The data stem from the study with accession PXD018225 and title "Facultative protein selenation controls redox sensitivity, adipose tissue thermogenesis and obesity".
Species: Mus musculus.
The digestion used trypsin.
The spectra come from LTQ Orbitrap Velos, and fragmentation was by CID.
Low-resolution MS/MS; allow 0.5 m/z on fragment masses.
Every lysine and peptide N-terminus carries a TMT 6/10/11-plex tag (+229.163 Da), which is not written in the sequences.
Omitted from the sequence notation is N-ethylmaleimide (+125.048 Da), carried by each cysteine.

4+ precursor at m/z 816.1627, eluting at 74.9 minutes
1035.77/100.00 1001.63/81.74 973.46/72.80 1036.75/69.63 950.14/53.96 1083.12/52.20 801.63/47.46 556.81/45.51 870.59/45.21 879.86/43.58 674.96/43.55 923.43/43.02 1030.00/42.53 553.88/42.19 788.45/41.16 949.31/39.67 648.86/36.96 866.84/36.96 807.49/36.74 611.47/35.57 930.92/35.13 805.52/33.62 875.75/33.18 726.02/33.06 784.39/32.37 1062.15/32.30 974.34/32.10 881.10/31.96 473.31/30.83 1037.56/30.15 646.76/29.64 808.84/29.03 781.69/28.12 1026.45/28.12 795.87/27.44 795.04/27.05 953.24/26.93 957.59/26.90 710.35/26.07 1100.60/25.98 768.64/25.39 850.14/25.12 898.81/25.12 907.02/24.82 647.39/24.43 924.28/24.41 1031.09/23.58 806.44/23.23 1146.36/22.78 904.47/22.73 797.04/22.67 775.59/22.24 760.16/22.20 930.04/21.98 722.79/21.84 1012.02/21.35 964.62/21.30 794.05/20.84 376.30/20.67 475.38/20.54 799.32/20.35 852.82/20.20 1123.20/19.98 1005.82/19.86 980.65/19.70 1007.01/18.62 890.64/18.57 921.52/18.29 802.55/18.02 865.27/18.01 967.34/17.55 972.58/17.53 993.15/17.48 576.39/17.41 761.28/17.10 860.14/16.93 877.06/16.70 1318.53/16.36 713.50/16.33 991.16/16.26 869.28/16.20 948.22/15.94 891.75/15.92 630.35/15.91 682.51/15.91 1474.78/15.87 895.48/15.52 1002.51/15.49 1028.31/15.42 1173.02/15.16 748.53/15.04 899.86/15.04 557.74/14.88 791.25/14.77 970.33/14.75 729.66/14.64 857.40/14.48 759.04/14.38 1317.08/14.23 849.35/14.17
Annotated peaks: 376.30 [y1]; 473.31 [y2 or b3]; 556.81 [y12³⁺]; 611.47 [y3-H2O]; 648.86 [y14³⁺]; 674.96 [y10²⁺]; 870.59 [b13-H2O²⁺]; 879.86 [b13²⁺]; 895.48 [b7]; 907.02 [y20³⁺]; 957.59 [b14²⁺]; 972.58 [y14²⁺]; 973.46 [y23³⁺]; 1026.45 [b8]; 1123.20 [b17²⁺]; 1317.08 [b21²⁺]; 1318.53 [b10]
Best hit: DAGASTYMYEFEYRPSFVSAMRPK
Confidence: 0.99
Molecular formula: C142[13C]8H223N33[15N]2O42S2
Bonds covered: 11 of 23
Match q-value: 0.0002
Organism: Mus musculus